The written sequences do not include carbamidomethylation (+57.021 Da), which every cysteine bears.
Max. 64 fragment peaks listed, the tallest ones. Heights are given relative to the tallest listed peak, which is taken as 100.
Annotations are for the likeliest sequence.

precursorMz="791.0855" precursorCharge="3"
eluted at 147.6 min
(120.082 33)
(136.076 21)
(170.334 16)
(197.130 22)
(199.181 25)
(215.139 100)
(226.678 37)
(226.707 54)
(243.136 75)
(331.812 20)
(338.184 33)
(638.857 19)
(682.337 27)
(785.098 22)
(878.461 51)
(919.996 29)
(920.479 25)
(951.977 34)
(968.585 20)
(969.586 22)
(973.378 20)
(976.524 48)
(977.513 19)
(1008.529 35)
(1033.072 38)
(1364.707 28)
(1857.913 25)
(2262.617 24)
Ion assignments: [(197.130, "y3^2+ +FVK"), (878.461, "y14^2+"), (951.977, "y15^2+ +M[Oxidation]"), (1008.529, "y16^2+ +L"), (243.136, "b2 +EI"), (976.524, "y16-CH4SO^2+"), (215.139, "a2"), (785.098, "prec-H2O^3+"), (120.082, "imm. F"), (136.076, "imm. Y")]
Proposed peptide: EIILM[Oxidation]DLVRPQDTYQFFVK
Estimated probability: 0.90
Explained intensity: 48%
Bond coverage: 5 of 18
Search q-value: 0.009
Organism: Homo sapiens

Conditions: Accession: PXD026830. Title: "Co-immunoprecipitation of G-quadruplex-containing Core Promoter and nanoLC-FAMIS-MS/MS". Source species: Homo sapiens. Experimental condition: strain: HEK293T; material: nuclear extract; extract: pull-down with biotinylated G4-containing core promoter DNA; treatment: TMPyP4; dose: 20 µM. The proteins underwent trypsin digestion. How were the spectra acquired? On Orbitrap Exploris 480, using HCD.